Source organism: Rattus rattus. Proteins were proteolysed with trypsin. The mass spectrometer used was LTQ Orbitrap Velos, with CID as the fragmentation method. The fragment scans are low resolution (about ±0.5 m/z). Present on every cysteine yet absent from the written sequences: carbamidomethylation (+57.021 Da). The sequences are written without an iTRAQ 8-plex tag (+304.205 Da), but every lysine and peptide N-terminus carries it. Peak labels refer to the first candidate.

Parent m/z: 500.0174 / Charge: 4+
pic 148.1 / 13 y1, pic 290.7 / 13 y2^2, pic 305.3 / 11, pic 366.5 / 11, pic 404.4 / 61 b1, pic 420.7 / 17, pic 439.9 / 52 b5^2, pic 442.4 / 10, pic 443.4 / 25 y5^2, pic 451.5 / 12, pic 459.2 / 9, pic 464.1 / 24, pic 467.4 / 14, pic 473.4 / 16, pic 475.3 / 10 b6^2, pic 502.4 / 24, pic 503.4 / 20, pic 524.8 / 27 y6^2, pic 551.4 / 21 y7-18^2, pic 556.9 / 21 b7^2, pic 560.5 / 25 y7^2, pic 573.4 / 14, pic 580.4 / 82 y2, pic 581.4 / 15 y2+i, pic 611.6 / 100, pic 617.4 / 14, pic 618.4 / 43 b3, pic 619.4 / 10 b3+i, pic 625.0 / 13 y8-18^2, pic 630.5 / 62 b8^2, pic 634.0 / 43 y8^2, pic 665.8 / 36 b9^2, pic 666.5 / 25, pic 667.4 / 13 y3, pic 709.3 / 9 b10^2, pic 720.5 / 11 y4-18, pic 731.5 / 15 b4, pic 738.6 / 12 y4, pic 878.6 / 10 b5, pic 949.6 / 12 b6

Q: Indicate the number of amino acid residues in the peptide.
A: 12 residues.

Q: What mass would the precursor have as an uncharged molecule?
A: 1996.040 Da [(m/z − 1.00728) × 4].

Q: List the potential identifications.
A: VVDLM[+15.9949]AYM[+15.9949]ASKE (confidence 99%)

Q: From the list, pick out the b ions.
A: b1, b3, b4, b5, b6, b7, b8, b9 and b10.

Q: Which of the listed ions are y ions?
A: y1, y2, y3, y4, y5, y6, y7 and y8.